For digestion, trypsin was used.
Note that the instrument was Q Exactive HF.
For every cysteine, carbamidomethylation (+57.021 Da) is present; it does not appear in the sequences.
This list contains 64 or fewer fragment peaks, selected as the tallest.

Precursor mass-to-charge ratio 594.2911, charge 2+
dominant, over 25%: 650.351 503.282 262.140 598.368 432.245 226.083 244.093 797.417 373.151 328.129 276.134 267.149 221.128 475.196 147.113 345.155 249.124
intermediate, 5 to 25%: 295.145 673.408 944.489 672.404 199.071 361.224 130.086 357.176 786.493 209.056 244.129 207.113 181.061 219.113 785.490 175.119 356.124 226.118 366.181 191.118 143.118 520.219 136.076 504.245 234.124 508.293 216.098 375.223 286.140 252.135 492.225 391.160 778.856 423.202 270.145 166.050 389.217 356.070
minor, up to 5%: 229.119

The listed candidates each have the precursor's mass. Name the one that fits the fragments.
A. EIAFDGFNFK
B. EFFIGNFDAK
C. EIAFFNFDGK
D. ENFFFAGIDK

D

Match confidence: high, 99%
Assigned peaks:
130.086 y1-NH3
147.113 y1
191.118 internal FA-CO
216.098 a2
219.113 internal FA
226.083 b2-H2O
229.119 internal ID
244.093 b2
244.129 y2-H2O
262.140 y2
267.149 internal FF-CO
276.134 internal FAG
286.140 internal GID
295.145 internal FF
357.176 internal AGID
366.181 internal FFA
373.151 b3-H2O
375.223 y3
389.217 internal FAGI
391.160 b3
423.202 internal FFAG
432.245 y4
503.282 y5
520.219 b4-H2O
650.351 y6
797.417 y7
944.489 y8